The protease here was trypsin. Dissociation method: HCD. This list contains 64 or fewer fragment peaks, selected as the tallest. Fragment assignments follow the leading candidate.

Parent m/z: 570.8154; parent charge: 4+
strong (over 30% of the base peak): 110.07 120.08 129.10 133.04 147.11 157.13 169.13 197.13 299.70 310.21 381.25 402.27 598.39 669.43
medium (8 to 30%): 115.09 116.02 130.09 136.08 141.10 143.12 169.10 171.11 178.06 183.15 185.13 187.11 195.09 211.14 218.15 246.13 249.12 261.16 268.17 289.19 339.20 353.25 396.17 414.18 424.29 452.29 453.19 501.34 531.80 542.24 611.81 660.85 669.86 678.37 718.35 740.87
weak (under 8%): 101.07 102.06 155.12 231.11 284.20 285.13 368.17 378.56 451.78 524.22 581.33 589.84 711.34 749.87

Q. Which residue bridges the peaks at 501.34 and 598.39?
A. Gap 97.05: proline (P), residue mass 97.05.

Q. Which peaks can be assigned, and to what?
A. 147.11 is y1, 218.15 is y2, 289.19 is y3, 402.27 is y4, 501.34 is y5, 598.39 is y6, 299.70 is y6++, 669.43 is y7, 414.18 is b3, 542.24 is b5, 589.84 is b11++, 669.86 is b12++, 749.87 is b13++, 129.10 is y1-H2O, 130.09 is y1-NH3, 396.17 is b3-H2O, 453.19 is b4-H2O, 524.22 is b5-H2O, 660.85 is b12-H2O++, 740.87 is b13-H2O++, 102.06 is a1, 249.12 is a2, 141.10 is int. AP-CO, 143.12 is int. IG-CO, 157.13 is int. IA-CO, 169.10 is int. AP, 169.13 is int. PV-CO, 171.11 is int. IG, 183.15 is int. PI-CO, 185.13 is int. IA, 195.09 is int. HG, 197.13 is int. PV, 211.14 is int. PI, 268.17 is int. PIG, 284.20 is int. IGL, 285.13 is int. FH, 310.21 is int. PVL, 381.25 is int. PIGL, 452.29 is int. PVLAA, 110.07 is imm H, 120.08 is imm F, 133.04 is imm C(cam)

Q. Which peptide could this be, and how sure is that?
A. EFHGAKKPIGLC[+57.0215]C[+57.0215]IAPVLAAK
ID confidence: 99%

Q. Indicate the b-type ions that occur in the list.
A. b3, b5, b11, b12 and b13.

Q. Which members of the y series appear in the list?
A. y1, y2, y3, y4, y5, y6 and y7.

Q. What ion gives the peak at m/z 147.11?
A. mz=147.11; ion=y1; description=the last residue (K), charge 1+